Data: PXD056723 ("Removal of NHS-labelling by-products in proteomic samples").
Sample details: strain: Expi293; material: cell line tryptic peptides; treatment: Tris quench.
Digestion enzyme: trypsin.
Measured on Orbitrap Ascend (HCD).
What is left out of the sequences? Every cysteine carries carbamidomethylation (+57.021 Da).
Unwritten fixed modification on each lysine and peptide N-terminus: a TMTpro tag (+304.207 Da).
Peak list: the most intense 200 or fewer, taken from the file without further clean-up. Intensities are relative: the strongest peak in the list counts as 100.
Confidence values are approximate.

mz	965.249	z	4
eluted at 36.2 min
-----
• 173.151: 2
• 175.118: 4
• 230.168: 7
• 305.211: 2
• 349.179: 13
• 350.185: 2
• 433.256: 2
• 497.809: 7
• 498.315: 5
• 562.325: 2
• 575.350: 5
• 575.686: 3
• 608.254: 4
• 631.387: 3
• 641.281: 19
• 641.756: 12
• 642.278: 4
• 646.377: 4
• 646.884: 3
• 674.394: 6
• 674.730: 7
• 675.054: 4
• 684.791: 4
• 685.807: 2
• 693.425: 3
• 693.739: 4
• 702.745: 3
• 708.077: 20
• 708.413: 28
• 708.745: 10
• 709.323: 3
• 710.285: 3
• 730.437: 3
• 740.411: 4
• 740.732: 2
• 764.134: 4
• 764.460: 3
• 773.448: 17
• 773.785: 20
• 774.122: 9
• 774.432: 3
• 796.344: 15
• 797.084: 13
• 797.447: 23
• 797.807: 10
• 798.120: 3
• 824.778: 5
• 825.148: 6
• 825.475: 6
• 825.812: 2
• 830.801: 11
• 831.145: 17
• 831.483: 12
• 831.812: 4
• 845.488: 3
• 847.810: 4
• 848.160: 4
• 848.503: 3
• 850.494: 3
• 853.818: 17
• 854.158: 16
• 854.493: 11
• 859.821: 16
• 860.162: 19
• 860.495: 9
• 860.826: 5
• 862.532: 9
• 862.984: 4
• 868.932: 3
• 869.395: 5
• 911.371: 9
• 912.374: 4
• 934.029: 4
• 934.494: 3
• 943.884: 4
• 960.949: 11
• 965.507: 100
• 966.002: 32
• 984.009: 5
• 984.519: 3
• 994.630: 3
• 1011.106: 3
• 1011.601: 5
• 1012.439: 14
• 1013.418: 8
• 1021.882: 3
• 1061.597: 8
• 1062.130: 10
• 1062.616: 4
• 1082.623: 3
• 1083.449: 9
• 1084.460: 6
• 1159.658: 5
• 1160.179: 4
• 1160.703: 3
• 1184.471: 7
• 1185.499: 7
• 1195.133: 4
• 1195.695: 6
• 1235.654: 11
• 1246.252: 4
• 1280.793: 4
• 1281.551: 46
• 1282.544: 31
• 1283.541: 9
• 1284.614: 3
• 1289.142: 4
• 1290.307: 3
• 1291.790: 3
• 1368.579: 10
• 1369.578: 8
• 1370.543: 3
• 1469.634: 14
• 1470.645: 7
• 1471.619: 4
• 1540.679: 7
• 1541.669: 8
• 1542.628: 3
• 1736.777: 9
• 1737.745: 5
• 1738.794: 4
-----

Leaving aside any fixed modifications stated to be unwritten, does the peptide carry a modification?
Modifications to report: none.

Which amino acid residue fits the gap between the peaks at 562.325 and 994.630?
The spacing of 432.305 matches lysine (K) with a TMTpro tag, whose residue mass is 432.302.

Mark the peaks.
y1 175.118; y3 349.179; y6 608.254; y7 709.323; y8 796.344; y9 911.371; y11 1083.449; y13 1281.551; y13^2+ 641.281; y14 1368.579; y14^2+ 684.791; y15 1469.634; y16 1540.679; y18 1736.777; b2 562.325; b3 994.630; b3^2+ 497.809; b6^2+ 646.377; b7^2+ 862.532; b7^3+ 575.350; b9^3+ 631.387; b10^2+ 1011.106; b10^3+ 674.394; b11^2+ 1061.597; b11^3+ 708.077; b13^2+ 1159.658; b13^3+ 773.448; b15^3+ 830.801; b16^3+ 859.821; EKPA internal 730.437; intact tag 305.211; y3 isotope 350.185; b3^2+ isotope 498.315; b7^3+ isotope 575.686; b6^2+ isotope 646.884; b10^3+ isotope 674.730; b11^3+ isotope 708.413; b11^3+ 2nd isotope 708.745; b13^3+ isotope 773.785; b13^3+ 2nd isotope 774.122; b16^3+ isotope 860.162; b16^3+ 2nd isotope 860.495; b16^3+ 3rd isotope 860.826; y9 isotope 912.374; b10^2+ isotope 1011.601; y11 isotope 1084.460; y13 isotope 1282.544; y13 2nd isotope 1283.541; y14 isotope 1369.578; y15 isotope 1470.645; y16 isotope 1541.669

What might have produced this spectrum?
QEKPAEKPAETPVATSPTATDSTSGDSSR
Conf.: 99%

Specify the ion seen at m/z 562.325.
For m/z 562.325, the assignment is b2: the first 2 residues (QE), charge 1+.

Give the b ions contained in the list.
b2, b3, b6, b7, b9, b10, b11, b13, b15 and b16.

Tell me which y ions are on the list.
y1, y3, y6, y7, y8, y9, y11, y13, y14, y15, y16 and y18.

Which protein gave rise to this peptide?
UV excision repair protein RAD23 homolog B (RAD23B, P54727, Homo sapiens), residues 145 to 173.